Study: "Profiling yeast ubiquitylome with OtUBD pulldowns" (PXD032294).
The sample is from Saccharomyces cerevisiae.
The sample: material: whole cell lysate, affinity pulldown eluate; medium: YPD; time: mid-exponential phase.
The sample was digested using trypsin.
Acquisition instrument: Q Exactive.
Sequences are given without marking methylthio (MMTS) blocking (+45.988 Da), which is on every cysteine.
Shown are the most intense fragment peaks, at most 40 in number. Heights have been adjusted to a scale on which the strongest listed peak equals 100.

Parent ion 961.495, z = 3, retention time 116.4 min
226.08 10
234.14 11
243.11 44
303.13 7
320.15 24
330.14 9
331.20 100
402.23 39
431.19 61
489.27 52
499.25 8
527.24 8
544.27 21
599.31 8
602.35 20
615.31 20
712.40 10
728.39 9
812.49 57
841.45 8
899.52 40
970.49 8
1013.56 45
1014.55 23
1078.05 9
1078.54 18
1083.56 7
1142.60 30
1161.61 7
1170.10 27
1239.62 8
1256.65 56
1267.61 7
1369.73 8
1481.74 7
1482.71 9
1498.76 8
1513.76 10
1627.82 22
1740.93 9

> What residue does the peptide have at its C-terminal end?
Lysine, symbol K.

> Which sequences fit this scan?
TSNQIALGNDKIEEINENSPLLSAPSK
Confidence: 0.99
Competing matches: none found

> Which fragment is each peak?
234.14 y2, 243.11 internal NQ, 303.13 b3, 330.14 internal SNQ, 331.20 y3, 402.23 y4, 431.19 b4, 489.27 y5, 527.24 b5-NH3, 544.27 b5, 602.35 y6, 615.31 b6, 728.39 b7, 812.49 y8, 899.52 y9, 1013.56 y10, 1078.05 y20²⁺, 1170.10 y22²⁺, 1239.62 y12-NH3, 1256.65 y12, 1369.73 y13, 1481.74 y14-NH3, 1498.76 y14, 1513.76 b14, 1627.82 y15

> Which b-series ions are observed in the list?
b3, b4, b5, b6, b7 and b14.

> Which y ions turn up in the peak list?
y2, y3, y4, y5, y6, y8, y9, y10, y12, y13, y14, y15, y20 and y22.